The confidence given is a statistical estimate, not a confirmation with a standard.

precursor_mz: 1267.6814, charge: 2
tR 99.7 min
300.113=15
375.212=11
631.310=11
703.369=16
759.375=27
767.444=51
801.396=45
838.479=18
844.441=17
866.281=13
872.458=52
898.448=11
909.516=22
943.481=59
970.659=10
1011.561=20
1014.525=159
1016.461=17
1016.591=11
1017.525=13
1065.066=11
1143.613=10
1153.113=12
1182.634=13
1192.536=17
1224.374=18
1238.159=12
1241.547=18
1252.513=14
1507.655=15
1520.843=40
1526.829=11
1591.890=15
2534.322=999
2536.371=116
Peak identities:
  767.444 y(9)
  838.479 y(10)
  872.458 b(9)
  909.516 y(11)
  943.481 b(10)
  1014.525 b(11)
  1182.634 y(14)
  1520.843 y(18)
  1591.890 y(19)
ID: LADPSAFVAAAPVAAATTAAPAAAAAPAK (prob. 90%)
Precursor error: -2.3 ppm; Protein match: Large ribosomal subunit protein uL10 (RPLP0, P05388); Location: 269-297; Measured neutral mass: 2533.348 Da; Order not shown by the fragments: L1-A9, P12-A15, A16-T18, P21-K29

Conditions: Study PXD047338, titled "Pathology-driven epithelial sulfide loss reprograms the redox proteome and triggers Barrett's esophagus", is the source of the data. This sample is of Homo sapiens origin. Recorded for this sample: material: esophageal biopsy. The peptides result from digestion with trypsin. Mass spectrometer: timsTOF Pro 2.